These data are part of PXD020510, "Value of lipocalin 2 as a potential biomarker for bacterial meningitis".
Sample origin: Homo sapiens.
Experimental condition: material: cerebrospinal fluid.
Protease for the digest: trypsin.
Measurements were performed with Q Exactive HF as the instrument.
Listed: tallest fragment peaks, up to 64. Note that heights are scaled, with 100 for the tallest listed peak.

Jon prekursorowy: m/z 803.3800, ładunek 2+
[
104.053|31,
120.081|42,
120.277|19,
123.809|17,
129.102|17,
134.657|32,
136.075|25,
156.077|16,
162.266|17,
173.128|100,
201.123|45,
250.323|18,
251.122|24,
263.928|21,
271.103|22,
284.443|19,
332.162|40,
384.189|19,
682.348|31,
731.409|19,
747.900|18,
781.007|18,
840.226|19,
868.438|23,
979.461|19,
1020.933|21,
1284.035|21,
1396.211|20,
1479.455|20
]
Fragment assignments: 173.128 [a2], 201.123 [b2], 120.081 [immonium F], 332.162 [b3], 682.348 [y6], 104.053 [immonium M], 868.438 [y7], 271.103 [y2], 384.189 [y3], 979.461 [y8-NH3], 156.077 [y1]
Top candidate: SLMFMQWGQLLDH - 0.99
Modified residues: none
Monoisotopic mass: 1604.7480 Da
Precursor error: -1.6 ppm
Explained intensity: 51%
Bond coverage: 7 of 12
Measured neutral mass: 1604.745 Da
Peptide ends: one end was not made by the enzyme
Order not shown by the fragments: S1-L2, F4-Q6, G8-L10